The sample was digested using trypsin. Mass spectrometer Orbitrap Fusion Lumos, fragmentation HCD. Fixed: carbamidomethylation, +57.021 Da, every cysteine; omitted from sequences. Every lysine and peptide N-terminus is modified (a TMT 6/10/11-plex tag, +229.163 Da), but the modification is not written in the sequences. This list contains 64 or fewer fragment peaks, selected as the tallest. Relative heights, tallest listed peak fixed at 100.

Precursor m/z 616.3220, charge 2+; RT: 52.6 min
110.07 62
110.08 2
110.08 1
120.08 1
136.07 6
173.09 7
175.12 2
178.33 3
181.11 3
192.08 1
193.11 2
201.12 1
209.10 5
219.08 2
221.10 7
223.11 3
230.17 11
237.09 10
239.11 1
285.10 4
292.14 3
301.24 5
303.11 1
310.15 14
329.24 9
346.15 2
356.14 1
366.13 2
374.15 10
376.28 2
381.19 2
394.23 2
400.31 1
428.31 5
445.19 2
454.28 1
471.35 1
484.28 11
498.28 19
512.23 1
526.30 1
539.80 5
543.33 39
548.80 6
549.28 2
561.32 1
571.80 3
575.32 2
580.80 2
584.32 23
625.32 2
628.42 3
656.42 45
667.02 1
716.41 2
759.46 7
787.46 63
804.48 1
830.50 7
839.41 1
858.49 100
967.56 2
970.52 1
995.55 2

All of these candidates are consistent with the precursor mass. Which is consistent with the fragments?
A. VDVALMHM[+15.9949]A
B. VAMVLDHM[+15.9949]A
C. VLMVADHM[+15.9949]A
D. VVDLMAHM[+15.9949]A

VVDLMAHM[+15.9949]A, labeled D. How many b and y ions does each candidate match? 8 for A, 7 for B, 7 for C and 12 for D.

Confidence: 99%
Annotation: 858.49 (b6+), 787.46 (b5+), 110.07 (immonium H), 656.42 (b4+), 543.33 (b3+), 584.32 (precursor-CH4SO++), 498.28 (b7++), 310.15 (y3-CH4SO+), 230.17 (tag ion), 374.15 (y3+), 237.09 (y2+), 329.24 (b1+), 173.09 (y2-CH4SO+), 830.50 (a6+), 759.46 (a5+), 428.31 (b2+), 209.10 (AH internal), 301.24 (a1+), 285.10 (HM[+15.9949] internal), 181.11 (AH-CO internal), 571.80 (b8++), 628.42 (a4+), 381.19 (y4-CH4SO+), 967.56 (a7+), 995.55 (b7+), 625.32 (y6-CH4SO+), 445.19 (y4+), 219.08 (y2-H2O+), 839.41 (y8-CH4SO+), 512.23 (y5-CH4SO+), 400.31 (a2+), 356.14 (y3-H2O+)